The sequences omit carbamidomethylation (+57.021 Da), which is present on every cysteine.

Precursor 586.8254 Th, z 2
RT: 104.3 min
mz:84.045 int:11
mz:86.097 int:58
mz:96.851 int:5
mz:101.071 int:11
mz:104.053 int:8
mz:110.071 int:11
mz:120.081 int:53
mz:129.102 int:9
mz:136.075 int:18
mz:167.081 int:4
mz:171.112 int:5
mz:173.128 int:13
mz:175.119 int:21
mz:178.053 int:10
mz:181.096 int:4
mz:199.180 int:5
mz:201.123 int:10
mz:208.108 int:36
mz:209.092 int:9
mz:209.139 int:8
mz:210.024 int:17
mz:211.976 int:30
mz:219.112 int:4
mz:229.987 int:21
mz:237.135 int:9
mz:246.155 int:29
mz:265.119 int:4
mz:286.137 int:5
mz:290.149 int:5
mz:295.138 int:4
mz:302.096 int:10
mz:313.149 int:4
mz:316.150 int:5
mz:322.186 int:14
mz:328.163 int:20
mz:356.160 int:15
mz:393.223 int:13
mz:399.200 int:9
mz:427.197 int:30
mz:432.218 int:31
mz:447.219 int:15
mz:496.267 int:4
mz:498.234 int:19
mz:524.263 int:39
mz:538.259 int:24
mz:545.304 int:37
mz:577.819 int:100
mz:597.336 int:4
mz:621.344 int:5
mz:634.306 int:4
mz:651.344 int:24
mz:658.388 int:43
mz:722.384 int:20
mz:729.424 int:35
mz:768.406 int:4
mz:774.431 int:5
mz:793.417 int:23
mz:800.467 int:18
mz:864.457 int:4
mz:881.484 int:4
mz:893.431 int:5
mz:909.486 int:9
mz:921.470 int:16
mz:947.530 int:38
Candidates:
#1 QPFAALLGEAR - confident, 99%
Formula: C53H85N15O15
Calculated mass: 1171.6350 Da
Bond coverage: 8 of 10
Source protein: PvdL (pvdL, Q9I157)
Order not shown by the fragments: Q1-P2, G8-E9
Interpreted peaks:
  577.819 parent-H2O++
  86.097 L/I immonium
  120.081 F immonium
  658.388 y6
  947.530 y9
  545.304 y5
  208.108 b2-H2O
  729.424 y7
  432.218 y4
  427.197 b4-NH3
  246.155 y2
  175.119 y1
  498.234 b5-NH3
  800.467 y8
  356.160 b3-NH3
  84.045 E-H2O immonium
  101.071 a1
  209.092 b2-NH3
  909.486 b9-H2O
  290.149 internal FAA
  171.112 internal LG
  219.112 internal FA

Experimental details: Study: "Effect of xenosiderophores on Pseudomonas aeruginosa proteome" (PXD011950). Source organism: Pseudomonas aeruginosa PAO1. Recorded for this sample: strain: PAO1; material: cell lysate; medium: iron-starvation medium. The digesting enzyme was trypsin. Spectrometer: Q Exactive.